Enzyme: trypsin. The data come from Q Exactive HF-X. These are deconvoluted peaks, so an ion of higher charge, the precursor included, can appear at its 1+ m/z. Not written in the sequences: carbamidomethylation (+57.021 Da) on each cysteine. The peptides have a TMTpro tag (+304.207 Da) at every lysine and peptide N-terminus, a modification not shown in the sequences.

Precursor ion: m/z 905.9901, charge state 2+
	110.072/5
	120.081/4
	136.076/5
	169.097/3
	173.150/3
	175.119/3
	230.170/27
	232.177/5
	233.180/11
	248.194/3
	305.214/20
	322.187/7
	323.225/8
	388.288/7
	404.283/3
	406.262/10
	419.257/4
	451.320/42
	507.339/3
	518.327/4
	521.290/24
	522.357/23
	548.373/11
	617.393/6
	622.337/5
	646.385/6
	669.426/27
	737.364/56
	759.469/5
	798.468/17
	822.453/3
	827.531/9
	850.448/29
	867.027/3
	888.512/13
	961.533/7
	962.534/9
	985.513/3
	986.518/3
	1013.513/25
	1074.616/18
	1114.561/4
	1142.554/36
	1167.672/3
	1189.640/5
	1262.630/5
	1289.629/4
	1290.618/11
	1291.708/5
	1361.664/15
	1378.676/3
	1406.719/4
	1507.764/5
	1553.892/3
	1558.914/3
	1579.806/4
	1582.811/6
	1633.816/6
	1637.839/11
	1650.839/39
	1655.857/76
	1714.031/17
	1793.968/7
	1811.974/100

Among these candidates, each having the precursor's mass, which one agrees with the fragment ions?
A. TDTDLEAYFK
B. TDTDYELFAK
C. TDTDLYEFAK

(C)

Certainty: 0.99
Ion assignments:
451.320  y(1)
522.357  y(2)
669.426  y(3)
798.468  y(4)
961.533  y(5)
1074.616  y(6)
1189.640  y(7)
406.262  b(1)
521.290  b(2)
622.337  b(3)
737.364  b(4)
850.448  b(5)
1013.513  b(6)
1142.554  b(7)
1289.629  b(8)
822.453  a(5)
985.513  a(6)
1114.561  a(7)
120.081  imm F
136.076  imm Y
305.214  whole tag
986.518  a(6) isotope